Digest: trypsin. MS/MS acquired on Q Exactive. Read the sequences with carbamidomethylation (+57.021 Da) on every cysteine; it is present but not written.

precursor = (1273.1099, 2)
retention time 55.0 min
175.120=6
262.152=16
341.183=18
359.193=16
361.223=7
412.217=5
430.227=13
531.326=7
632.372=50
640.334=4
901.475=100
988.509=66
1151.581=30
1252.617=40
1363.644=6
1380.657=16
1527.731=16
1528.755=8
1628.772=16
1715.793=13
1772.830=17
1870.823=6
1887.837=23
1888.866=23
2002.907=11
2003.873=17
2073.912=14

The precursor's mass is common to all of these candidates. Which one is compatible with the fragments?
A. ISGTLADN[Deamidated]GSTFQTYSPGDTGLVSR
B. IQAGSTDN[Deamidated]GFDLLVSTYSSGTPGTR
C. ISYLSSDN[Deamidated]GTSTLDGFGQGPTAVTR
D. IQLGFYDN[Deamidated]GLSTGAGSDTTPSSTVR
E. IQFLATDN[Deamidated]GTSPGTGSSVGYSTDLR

Option A: ISGTLADN[Deamidated]GSTFQTYSPGDTGLVSR.

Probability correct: 0.98
Ion assignments:
y1	175.120
y2	262.152
y3	361.223
y5	531.326
y6	632.372
y9	901.475
y10	988.509
y11	1151.581
y12	1252.617
y13	1380.657
y14	1527.731
y15	1628.772
y16	1715.793
y17	1772.830
y18	1887.837
y19	2002.907
y20	2073.912
b4	359.193
y13-NH3	1363.644
y18-NH3	1870.823
b4-H2O	341.183
b7-H2O	640.334